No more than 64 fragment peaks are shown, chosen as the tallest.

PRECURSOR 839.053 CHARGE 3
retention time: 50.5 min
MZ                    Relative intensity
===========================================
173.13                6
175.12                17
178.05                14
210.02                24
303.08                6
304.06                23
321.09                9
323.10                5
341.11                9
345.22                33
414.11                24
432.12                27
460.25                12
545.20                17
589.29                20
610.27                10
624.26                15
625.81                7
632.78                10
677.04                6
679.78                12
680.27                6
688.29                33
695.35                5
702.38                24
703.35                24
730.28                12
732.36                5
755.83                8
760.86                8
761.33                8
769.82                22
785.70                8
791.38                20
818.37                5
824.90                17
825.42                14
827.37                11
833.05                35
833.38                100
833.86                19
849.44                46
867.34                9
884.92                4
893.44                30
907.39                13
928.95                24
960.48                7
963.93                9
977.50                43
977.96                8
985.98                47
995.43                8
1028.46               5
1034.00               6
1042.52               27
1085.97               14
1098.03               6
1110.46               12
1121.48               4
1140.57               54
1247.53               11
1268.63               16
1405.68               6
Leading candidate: (fo)-DC(cam)QLNAHKDHQYQFLEDAVR
Probability: 0.85
Modifications: formylation on the N-terminus and carbamidomethylation on C2; Chemical formula: C107H159N33O36S; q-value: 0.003; Protein: Transcription intermediary factor 1-beta (TRIM28, Q13263); Protein positions: 231-250; Observed mass: 2514.137 Da; Stretches of unproven order: none
Peaks accounted for: 175.12 (y1+), 345.22 (y3+), 460.25 (y4+), 589.29 (y5+), 702.38 (y6+), 849.44 (y7+), 977.50 (y8+), 1140.57 (y9+), 1268.63 (y10+), 1405.68 (y11+), 703.35 (y11++), 760.86 (y12++), 824.90 (y13++), 893.44 (y14++), 928.95 (y15++), 985.98 (y16++), 1042.52 (y17++), 695.35 (y17+++), 791.38 (y19+++), 304.06 (b2+), 432.12 (b3+), 545.20 (b4+), 730.28 (b6+), 867.34 (b7+), 995.43 (b8+), 1110.46 (b9+), 1247.53 (b10+), 624.26 (b10++), 688.29 (b11++), 769.82 (b12++), 833.86 (b13++), 907.39 (b14++), 963.93 (b15++), 1028.46 (b16++), 1085.97 (b17++), 1121.48 (b18++), 960.48 (y8-NH3+), 625.81 (y10-H2O++), 884.92 (y14-NH3++), 1034.00 (y17-NH3++), 1098.03 (y18-NH3++), 414.11 (b3-H2O+), 679.78 (b11-NH3++), 833.05 (p-H2O+++), 833.38 (p-NH3+++)

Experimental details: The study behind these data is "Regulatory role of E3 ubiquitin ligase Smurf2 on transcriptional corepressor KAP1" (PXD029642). The sample analysed here came from Homo sapiens. Recorded for this sample: strain: HEK293T; material: cells; genotype: FLAG-KAP1 overexpression. The protein sample was treated with trypsin for digestion. Instrument = Q Exactive; fragmentation = HCD.